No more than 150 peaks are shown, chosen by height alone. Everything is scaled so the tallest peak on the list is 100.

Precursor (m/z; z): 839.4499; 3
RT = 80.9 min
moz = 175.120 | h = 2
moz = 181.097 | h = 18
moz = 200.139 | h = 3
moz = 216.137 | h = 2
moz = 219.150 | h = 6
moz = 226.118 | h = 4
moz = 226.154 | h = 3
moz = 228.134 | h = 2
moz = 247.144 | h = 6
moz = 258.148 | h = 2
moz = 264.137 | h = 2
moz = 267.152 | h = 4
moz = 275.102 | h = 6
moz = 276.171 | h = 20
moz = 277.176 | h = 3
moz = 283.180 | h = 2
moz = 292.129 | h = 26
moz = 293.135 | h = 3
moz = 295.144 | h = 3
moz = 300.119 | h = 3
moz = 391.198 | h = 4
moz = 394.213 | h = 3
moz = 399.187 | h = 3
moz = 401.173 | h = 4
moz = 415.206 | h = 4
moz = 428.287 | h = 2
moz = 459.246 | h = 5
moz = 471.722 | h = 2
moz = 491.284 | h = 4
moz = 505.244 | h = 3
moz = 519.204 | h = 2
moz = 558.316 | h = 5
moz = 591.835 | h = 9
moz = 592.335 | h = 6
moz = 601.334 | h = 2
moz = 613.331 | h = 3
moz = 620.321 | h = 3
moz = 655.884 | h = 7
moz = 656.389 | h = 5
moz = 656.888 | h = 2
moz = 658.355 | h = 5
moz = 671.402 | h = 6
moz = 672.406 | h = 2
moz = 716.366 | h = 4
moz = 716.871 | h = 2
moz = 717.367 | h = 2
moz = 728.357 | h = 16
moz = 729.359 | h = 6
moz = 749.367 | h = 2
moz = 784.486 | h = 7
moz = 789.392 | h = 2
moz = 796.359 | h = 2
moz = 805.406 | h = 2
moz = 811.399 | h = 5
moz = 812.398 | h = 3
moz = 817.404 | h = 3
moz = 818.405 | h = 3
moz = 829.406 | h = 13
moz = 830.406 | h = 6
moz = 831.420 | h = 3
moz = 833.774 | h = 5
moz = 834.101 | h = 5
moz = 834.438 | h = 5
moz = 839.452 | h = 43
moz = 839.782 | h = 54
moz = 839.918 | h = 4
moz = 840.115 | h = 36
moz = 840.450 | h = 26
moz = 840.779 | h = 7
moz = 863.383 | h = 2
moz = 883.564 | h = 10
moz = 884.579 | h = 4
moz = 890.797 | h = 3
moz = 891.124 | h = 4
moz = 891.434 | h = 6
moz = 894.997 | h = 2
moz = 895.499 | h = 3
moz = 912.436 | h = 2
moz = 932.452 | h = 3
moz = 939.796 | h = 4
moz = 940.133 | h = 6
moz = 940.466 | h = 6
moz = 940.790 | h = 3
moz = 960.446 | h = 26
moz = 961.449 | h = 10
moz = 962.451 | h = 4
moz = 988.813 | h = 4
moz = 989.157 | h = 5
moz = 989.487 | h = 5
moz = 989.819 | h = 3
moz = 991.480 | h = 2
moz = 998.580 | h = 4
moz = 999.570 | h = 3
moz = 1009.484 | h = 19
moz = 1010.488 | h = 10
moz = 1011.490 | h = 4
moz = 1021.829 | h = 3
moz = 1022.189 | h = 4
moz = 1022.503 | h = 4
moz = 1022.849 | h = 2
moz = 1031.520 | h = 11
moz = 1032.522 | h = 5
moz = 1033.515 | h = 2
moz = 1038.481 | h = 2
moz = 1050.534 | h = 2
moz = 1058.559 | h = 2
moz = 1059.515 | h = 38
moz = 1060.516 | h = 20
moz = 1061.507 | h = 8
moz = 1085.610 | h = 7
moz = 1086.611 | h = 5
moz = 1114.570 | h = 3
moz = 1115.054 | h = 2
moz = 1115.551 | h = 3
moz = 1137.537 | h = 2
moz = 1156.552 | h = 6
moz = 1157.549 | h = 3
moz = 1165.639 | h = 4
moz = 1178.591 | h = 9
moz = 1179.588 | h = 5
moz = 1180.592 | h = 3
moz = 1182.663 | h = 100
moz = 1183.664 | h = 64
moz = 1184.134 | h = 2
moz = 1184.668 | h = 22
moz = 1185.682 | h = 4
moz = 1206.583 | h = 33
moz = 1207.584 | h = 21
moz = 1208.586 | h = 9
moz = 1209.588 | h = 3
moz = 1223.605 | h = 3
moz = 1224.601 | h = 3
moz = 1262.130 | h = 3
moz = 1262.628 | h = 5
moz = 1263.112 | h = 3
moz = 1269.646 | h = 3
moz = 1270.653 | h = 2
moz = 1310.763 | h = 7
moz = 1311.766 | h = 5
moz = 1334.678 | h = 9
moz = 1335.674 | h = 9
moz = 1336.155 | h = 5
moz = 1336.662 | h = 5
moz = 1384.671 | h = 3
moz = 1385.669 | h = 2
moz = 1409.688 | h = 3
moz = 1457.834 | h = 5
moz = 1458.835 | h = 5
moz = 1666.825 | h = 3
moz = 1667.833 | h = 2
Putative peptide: REDIVDTMVFKPSDVLLVHFR - firm
Mods: none
Chemical formula: C114H182N30O32S
Calculated monoisotopic mass: 2515.3257 Da
Mass error: +0.9 ppm
Backbone bonds with an ion: 15 of 20
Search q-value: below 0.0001
Organism: Mus musculus
Observed mass: 2515.328 Da
Assignments:
  175.120 y1
  459.246 y3
  558.316 y4
  671.402 y5
  784.486 y6
  998.580 y8
  1085.610 y9
  1182.663 y10
  591.835 y10²⁺
  1310.763 y11
  655.884 y11²⁺
  1457.834 y12
  894.997 y15²⁺
  613.331 b5
  728.357 b6
  829.406 b7
  415.206 b7²⁺
  960.446 b8
  1059.515 b9
  1206.583 b10
  1334.678 b11
  716.366 b12²⁺
  817.404 b14²⁺
  491.284 y8-NH3²⁺
  1165.639 y10-NH3
  811.399 b7-H2O
  471.722 b8-H2O²⁺
  932.452 a8
  1031.520 a9
  1178.591 a10
  833.774 p-NH3³⁺
  839.452 p³⁺
  219.150 internal-VF-CO
  226.154 internal-KP
  247.144 internal-VF
  276.171 internal-FK
  300.119 internal-PSD
  399.187 internal-PSDV
  277.176 internal-FK M+1
  592.335 y10²⁺ M+1
  656.389 y11²⁺ M+1
  656.888 y11²⁺ M+2
  672.406 y5 M+1
  716.871 b12²⁺ M+1
  717.367 b12²⁺ M+2
  729.359 b6 M+1
  812.398 b7-H2O M+1
  830.406 b7 M+1
  839.782 p³⁺ M+1
  840.115 p³⁺ M+2
  840.450 p³⁺ M+3
  895.499 y15²⁺ M+1
  961.449 b8 M+1
  962.451 b8 M+2
  1032.522 a9 M+1
  1060.516 b9 M+1
  1086.611 y9 M+1
  1179.588 a10 M+1
  1180.592 a10 M+2
  1183.664 y10 M+1
  1184.668 y10 M+2
  1185.682 y10 M+3
  1207.584 b10 M+1
  1208.586 b10 M+2
  1209.588 b10 M+3
  1311.766 y11 M+1
  1335.674 b11 M+1
  1458.835 y12 M+1
Probably mixed in: YQVFFFGTHETAFLGPKDLFPYEESKEK/4 at m/z 839.42, with b2 292.129, b3 391.198, y5 620.321, y6 749.367, y7 912.436, y8 1009.484, y9 1156.552, y10 1269.646, y11 1384.671, y14 1666.825

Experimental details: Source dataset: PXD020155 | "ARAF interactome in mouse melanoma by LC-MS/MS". Taxonomy: Mus musculus. Experimental condition: strain: NRAS-mutated mouse melanoma cells; material: cultured melanoma cells; medium: HAM F-12 with 10% fetal bovine serum; extract: anti-ARAF immunoprecipitation, on-bead tryptic digest. The proteins underwent trypsin digestion. Which instrument and fragmentation? Q Exactive HF-X and HCD.